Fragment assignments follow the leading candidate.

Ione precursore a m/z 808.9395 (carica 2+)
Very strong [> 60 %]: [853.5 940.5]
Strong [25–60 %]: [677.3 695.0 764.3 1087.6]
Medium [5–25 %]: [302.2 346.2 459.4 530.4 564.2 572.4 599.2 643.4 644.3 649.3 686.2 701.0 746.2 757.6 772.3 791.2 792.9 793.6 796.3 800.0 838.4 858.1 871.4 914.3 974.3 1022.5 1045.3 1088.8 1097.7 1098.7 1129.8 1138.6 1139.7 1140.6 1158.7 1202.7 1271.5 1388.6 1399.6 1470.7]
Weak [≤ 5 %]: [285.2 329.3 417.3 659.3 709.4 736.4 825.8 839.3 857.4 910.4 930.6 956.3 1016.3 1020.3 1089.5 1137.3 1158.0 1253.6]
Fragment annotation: 346.2 = y3 | 459.4 = y4 | 572.4 = y5 | 643.4 = y6 | 853.5 = y8 | 940.5 = y9 | 1087.6 = y10 | 1202.7 = y11 | 1388.6 = y12 | 695.0 = y12 2+ | 530.4 = b4 | 677.3 = b5 | 764.3 = b6 | 974.3 = b8 | 1045.3 = b9 | 1158.7 = b10 | 1271.5 = b11 | 1399.6 = b12 | 1470.7 = b13 | 659.3 = b5-H2O | 746.2 = b6-H2O | 956.3 = b8-H2O | 1140.6 = b10-H2O | 1253.6 = b11-H2O | 649.3 = a5 | 736.4 = a6 | 800.0 = prec-H2O 2+ | 644.3 = y6 isotope | 1088.8 = y10 isotope
Candidate peptides: {"IDWDFSPLALLQAK": "high"}
Elemental formula: C77H117N17O21
Theoretical neutral mass: 1615.8610 Da
Share of listed intensity explained: 72%
Backbone bonds with an ion: 11 of 13
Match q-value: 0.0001
Measured neutral mass: 1615.864 Da
Order taken from the database: I1-D2, P7-L8

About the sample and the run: Species in the dataset: Bathymodiolus thermophilus and Bathymodiolus azoricus. Sample details: material: gill tissue. Proteolysis: trypsin. The fragment scans are low resolution (about ±0.5 m/z).